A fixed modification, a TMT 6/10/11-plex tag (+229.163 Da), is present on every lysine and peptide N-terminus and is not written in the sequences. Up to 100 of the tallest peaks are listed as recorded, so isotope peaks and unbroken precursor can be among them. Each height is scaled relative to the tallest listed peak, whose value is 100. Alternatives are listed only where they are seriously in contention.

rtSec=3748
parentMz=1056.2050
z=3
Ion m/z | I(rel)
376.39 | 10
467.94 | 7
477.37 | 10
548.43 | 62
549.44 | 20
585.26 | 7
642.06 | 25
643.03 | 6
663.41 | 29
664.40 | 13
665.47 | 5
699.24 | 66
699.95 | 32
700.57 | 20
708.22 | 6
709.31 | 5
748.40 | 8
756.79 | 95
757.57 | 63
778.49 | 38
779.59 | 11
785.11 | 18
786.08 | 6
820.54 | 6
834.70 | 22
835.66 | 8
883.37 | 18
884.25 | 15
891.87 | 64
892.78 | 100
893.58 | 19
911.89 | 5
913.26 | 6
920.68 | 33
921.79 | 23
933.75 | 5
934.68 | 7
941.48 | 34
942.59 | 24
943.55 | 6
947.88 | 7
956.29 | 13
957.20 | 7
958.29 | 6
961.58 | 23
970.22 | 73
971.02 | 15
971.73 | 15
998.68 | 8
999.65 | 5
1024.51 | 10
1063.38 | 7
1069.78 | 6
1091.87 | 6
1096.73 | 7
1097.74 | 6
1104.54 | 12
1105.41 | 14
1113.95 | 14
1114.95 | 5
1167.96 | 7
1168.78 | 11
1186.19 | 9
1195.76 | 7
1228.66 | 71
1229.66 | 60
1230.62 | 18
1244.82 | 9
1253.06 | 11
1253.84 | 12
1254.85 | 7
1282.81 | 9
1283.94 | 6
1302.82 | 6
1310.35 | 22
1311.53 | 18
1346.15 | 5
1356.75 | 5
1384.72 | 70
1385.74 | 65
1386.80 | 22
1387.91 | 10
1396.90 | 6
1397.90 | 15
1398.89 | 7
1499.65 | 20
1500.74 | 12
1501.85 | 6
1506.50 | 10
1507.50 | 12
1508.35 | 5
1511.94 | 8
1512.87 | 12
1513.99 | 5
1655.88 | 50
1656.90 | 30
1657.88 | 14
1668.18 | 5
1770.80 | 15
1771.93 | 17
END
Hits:
1. AFKQ(deam)YANDNGVDGVWTYDDATK, 0.85
2. AFKQYANDN(deam)GVDGVWTYDDATK, 0.05
Elemental formula: C134[13C]12H215N30[15N]3O45
Calculated mass: 3165.5863 Da
Precursor mass error: +2.2 ppm
Explained intensity: 61%
Bonds covered: 18 of 21
Precursor neutral mass: 3165.593 Da
Order not shown by the fragments: F2-Q4, Y5-A6
Fragment ions for the first candidate: y1 = 376.39; b4^2 = 467.94; y2 = 477.37; y3 = 548.43; b7^2 = 642.06; y4 = 663.41; y4 M+1 = 664.40; b8^2 = 699.24; b9^2 = 756.79; y5 = 778.49; y5 M+1 = 779.59; b10^2 = 785.11; b11^2 = 834.70; b12^2 = 891.87; b13^2 = 920.68; b4 = 934.68; y6 = 941.48; y6 M+1 = 942.59; y21^3 = 956.29; b14^2 = 970.22; y7-18 = 1024.51; b15^2 = 1063.38; a5 = 1069.78; b16^2 = 1113.95; b6 = 1168.78; b17-18^2 = 1186.19; y8 = 1228.66; y8 M+1 = 1229.66; b18^2 = 1253.06; b7 = 1282.81; b7 M+1 = 1283.94; b19^2 = 1310.35; y10 = 1384.72; y10 M+1 = 1385.74; b8 = 1397.90; b8 M+1 = 1398.89; y11 = 1499.65; y11 M+1 = 1500.74; b9 = 1511.94; y13 = 1655.88; y13 M+1 = 1656.90

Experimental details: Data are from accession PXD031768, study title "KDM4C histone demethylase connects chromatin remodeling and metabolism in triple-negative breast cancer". Origin (species): Homo sapiens. Conditions of this sample: extract: KDM4C chromatin immunoprecipitation (RIME). The sample was digested using trypsin. Precursors were fragmented using CID; instrument: LTQ Orbitrap Velos. Fragment m/z values are accurate only to about 0.5.